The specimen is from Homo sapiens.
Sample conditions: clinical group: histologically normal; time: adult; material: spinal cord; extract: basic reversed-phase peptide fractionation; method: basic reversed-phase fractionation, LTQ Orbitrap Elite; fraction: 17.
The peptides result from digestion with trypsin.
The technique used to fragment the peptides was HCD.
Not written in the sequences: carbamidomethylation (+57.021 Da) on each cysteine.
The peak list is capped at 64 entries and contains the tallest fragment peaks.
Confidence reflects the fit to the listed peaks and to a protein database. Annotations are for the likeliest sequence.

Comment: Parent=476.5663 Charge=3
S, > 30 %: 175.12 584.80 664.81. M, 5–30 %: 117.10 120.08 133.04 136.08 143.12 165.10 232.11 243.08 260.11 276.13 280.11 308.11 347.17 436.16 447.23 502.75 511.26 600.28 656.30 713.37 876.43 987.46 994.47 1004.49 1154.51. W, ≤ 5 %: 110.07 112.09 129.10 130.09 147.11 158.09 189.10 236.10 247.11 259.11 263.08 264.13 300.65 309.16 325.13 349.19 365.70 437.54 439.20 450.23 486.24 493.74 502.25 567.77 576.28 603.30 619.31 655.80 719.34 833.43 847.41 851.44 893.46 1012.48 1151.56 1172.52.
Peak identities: 664.81 = y10 2+, 584.80 = y9 2+, 175.12 = y1, 511.26 = y8 2+, 280.11 = int. CF-CO, 120.08 = Imm-F, 876.43 = y7-NH3, 447.23 = y7 2+, 260.11 = b2, 713.37 = y6-NH3, 600.28 = y5-NH3, 276.13 = int. FQ, 656.30 = y10-NH3 2+, 502.75 = y8-NH3 2+, 232.11 = a2, 133.04 = Imm-C(cam), 1004.49 = y8-NH3, 308.11 = int. CF, 347.17 = y3, 436.16 = int. CFQ, 136.08 = Imm-Y, 502.25 = y8-H2O 2+, 576.28 = y9-NH3 2+, 365.70 = y6 2+, 439.20 = int. FQY, 655.80 = y10-H2O 2+, 309.16 = y5 2+, 158.09 = y1-NH3, 112.09 = Imm-R-NH3, 486.24 = y4-NH3, 893.46 = y7, 300.65 = y5-NH3 2+, 1151.56 = y9-NH3
Best match: VCFQYLNRGDR (confidence 0.99)
Precursor error: -0.3 ppm
Intensity explained: 79%
Organism: Homo sapiens
Order not fixed by the main ion series: N7-R8, G9-D10